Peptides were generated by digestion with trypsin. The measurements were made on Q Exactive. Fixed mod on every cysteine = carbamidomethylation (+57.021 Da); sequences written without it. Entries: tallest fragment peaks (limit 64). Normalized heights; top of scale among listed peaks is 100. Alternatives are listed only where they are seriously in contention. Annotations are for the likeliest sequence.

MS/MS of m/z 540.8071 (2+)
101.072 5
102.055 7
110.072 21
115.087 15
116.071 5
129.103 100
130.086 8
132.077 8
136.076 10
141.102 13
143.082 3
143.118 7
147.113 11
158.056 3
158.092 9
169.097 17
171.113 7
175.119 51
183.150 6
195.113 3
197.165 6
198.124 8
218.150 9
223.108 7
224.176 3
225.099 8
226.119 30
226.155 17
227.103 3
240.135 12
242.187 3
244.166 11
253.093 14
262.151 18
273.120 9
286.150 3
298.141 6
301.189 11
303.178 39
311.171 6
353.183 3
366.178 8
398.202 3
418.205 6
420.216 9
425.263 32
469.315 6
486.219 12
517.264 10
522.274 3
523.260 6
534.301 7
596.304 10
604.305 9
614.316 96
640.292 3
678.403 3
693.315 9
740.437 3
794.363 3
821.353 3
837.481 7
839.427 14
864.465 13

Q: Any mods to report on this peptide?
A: The answer is no.

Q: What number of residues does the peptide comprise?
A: 10 residues.

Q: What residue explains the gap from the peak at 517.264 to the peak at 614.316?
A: A residue mass of 97.053, that of proline (P), matches the observed gap of 97.052.

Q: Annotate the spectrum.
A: 147.113 is y1+ +K, 517.264 is y5+, 614.316 is y6+ +P, 839.427 is y8+ +PQ, 242.187 is b2+ +KL, 129.103 is y1-H2O+, 130.086 is y1-NH3+, 596.304 is y6-H2O+, 224.176 is b2-H2O+, 101.072 is immonium Q, 102.055 is immonium E

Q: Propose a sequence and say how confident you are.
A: KLPQPPEGSK - firm, 99%

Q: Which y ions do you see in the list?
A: y1, y5, y6 and y8.